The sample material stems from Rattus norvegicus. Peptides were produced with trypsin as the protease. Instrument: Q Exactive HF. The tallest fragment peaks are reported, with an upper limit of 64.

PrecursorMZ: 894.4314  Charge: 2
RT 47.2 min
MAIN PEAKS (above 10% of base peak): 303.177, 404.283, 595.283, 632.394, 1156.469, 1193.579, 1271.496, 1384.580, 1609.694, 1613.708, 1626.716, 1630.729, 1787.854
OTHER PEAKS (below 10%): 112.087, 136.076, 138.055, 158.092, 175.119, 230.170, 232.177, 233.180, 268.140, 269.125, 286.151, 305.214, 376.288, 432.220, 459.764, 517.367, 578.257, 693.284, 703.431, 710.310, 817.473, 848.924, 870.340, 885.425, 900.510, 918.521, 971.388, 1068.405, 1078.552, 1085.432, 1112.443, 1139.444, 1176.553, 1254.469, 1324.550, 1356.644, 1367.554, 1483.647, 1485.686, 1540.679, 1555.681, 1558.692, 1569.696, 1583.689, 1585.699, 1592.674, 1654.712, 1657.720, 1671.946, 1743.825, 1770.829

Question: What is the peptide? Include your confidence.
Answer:
* [+304.2071]-VLDANTC[+57.0215]DYEQR | secure

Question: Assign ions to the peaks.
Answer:
m/z 175.119: y1
m/z 303.177: y2
m/z 432.220: y3
m/z 595.283: y4
m/z 710.310: y5
m/z 870.340: y6
m/z 971.388: y7
m/z 1085.432: y8
m/z 1156.469: y9
m/z 1271.496: y10
m/z 1384.580: y11
m/z 404.283: b1
m/z 517.367: b2
m/z 632.394: b3
m/z 703.431: b4
m/z 817.473: b5
m/z 918.521: b6
m/z 1078.552: b7
m/z 1193.579: b8
m/z 1356.644: b9
m/z 1485.686: b10
m/z 158.092: y1-NH3
m/z 286.151: y2-NH3
m/z 578.257: y4-NH3
m/z 693.284: y5-NH3
m/z 1068.405: y8-NH3
m/z 1139.444: y9-NH3
m/z 1254.469: y10-NH3
m/z 1367.554: y11-NH3
m/z 900.510: b6-H2O
m/z 1176.553: b8-NH3
m/z 376.288: a1
m/z 885.425: parent-H2O^2
m/z 1787.854: parent
m/z 112.087: imm R-NH3
m/z 136.076: imm Y
m/z 305.214: whole tag

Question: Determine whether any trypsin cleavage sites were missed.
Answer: Zero missed sites.

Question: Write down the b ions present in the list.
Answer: b1, b2, b3, b4, b5, b6, b7, b8, b9 and b10.